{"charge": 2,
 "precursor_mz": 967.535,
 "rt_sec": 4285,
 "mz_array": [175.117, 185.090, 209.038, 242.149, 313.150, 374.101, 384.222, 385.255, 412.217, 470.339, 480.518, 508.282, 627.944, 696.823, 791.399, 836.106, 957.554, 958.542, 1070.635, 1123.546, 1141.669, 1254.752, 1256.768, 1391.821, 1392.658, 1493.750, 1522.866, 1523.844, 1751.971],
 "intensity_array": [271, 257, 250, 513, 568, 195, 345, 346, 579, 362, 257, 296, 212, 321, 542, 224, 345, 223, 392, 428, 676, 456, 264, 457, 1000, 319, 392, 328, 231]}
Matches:
  SPQVMHLALAMELKPLR (99%)
Mods: none
Formula: C86H148N24O22S2
Cleavages seen: 10 of 16
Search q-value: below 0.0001
From protein: PIN domain-containing protein (NITMOv2_3173, A0A0K2GG26)
Position in protein: 104-120
Protein's organism: Nitrospira moscoviensis
Precursor neutral mass: 1933.055 Da
Residues the ladder does not order: S1-P2, A10-K14, P15-L16
Peaks accounted for: 175.117: y1, 385.255: y3, 957.554: y8, 1070.635: y9, 1141.669: y10, 1254.752: y11, 1391.821: y12, 1522.866: y13, 185.090: b2, 313.150: b3, 412.217: b4, 384.222: a4, 958.542: prec-H2O++

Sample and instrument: The specimen is from Nitrospira moscoviensis. The proteins had been digested by trypsin. Instrument of acquisition: Q Exactive.